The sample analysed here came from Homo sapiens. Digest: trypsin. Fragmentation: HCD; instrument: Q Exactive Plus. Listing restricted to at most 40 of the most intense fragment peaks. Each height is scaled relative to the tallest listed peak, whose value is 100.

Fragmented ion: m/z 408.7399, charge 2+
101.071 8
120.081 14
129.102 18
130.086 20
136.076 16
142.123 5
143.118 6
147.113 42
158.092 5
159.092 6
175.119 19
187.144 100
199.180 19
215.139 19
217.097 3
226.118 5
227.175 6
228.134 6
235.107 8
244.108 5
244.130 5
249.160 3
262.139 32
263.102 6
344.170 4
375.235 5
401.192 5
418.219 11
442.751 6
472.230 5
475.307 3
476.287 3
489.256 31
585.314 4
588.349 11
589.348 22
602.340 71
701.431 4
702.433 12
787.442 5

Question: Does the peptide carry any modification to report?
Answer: Nope.

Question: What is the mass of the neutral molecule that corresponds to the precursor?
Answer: By the relation M = (m/z − 1.00728) × 2, M is 815.465 Da.

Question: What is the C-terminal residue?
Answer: Residue: arginine (R).

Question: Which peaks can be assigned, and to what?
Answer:
175.119	y1
418.219	y3
489.256	y4
602.340	y5
215.139	b2
158.092	y1-17
344.170	y2-17
401.192	y3-17
472.230	y4-17
585.314	y5-17
187.144	a2
199.180	II-28 internal
227.175	II internal
244.108	GW internal
159.092	imm(W)

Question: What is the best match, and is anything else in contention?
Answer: {"TIIAGWR": "very high, 98%"}